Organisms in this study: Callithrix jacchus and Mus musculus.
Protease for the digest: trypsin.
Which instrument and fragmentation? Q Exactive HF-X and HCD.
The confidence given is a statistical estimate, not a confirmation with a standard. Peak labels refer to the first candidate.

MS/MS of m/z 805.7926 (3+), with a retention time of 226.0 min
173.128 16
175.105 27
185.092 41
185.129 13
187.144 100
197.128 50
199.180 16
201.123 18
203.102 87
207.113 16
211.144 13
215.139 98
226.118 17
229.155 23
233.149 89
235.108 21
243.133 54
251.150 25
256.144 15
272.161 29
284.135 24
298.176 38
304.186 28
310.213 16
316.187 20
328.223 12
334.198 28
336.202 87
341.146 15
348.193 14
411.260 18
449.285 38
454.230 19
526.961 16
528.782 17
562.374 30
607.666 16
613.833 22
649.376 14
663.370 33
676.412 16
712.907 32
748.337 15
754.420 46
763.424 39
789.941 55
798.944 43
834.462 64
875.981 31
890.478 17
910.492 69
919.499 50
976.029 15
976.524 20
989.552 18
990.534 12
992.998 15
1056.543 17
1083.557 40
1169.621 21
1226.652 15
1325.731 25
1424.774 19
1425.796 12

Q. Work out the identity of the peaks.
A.
int VT-CO 173.128
int TT-CO 175.105
int TT-H2O 185.092
int VT 201.123
int TT 203.102
y2-H2O+ 215.139
y2+ 233.149
int HL 251.150
int VTA 272.161
int LIT-H2O 310.213
y3-H2O+ 316.187
int LIT 328.223
y3+ 334.198
b3+ 336.202
b4+ 449.285
b9++ 528.782
b5+ 562.374
b11++ 613.833
b12++ 663.370
b6+ 676.412
b13++ 712.907
b14-H2O++ 754.420
b14++ 763.424
b15-H2O++ 789.941
b15++ 798.944
b16++ 834.462
b17-H2O++ 875.981
b8+ 919.499
b19-H2O++ 976.029
b19-NH3++ 976.524
b9+ 1056.543
b10+ 1169.621
b11+ 1226.652
b12+ 1325.731
b13+ 1424.774

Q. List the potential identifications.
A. VVHLLNDQHLGVVTAATSLITTL
Probability correct: 0.99
Other candidates: nothing close

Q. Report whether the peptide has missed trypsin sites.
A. No.

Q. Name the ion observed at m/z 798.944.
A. m/z 798.944 is due to b15++, that is, the first 15 residues (VVHLLNDQHLGVVTA), charge 2+.